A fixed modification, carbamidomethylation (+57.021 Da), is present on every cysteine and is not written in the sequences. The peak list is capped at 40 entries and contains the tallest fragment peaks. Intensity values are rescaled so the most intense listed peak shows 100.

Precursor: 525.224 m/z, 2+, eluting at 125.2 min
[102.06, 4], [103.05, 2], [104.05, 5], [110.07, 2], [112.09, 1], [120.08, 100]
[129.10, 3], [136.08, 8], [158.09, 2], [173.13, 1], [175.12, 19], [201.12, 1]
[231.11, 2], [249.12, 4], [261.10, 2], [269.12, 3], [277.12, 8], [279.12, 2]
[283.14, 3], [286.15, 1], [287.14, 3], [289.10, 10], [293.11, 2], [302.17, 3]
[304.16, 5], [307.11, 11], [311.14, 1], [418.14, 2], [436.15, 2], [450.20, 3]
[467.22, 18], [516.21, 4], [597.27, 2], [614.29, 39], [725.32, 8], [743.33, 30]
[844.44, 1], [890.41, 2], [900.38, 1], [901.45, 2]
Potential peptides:
#1 [+27.9949]-MFEFYER - 85%
Monoisotopic mass: 1048.4324 Da; Intensity explained: 92%; Protein match: NADH dehydrogenase [ubiquinone] iron-sulfur protein 2, mitochondrial (Ndufs2, Q91WD5); Residues: 210-216; Observed mass: 1048.433 Da
Peak annotations:
[102.06, 4] "imm(E)", [103.05, 2] "?", [104.05, 5] "imm(M)", [110.07, 2] "?", [112.09, 1] "imm(R-NH3)", [120.08, 100] "imm(F)"
[129.10, 3] "?", [136.08, 8] "imm(Y)", [158.09, 2] "y1-NH3", [173.13, 1] "?", [175.12, 19] "y1", [201.12, 1] "?"
[231.11, 2] "?", [249.12, 4] "internal FE-CO", [261.10, 2] "?", [269.12, 3] "?", [277.12, 8] "internal FE", [279.12, 2] "a2"
[283.14, 3] "internal FY-CO", [286.15, 1] "y2-H2O", [287.14, 3] "y2-NH3", [289.10, 10] "b2-H2O", [293.11, 2] "internal YE", [302.17, 3] "?"
[304.16, 5] "y2", [307.11, 11] "b2", [311.14, 1] "internal FY", [418.14, 2] "b3-H2O", [436.15, 2] "b3", [450.20, 3] "y3-NH3"
[467.22, 18] "y3", [516.21, 4] "parent-H2O²⁺", [597.27, 2] "y4-NH3", [614.29, 39] "y4", [725.32, 8] "y5-H2O", [743.33, 30] "y5"
[844.44, 1] "?", [890.41, 2] "y6", [900.38, 1] "?", [901.45, 2] "?"

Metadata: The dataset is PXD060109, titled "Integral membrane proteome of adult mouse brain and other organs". The sample material stems from Mus musculus. Sample details: genotype: wild type; material: heart; extract: integral membrane fraction (carbonate-extracted); time: adult. Proteolysis was carried out with trypsin.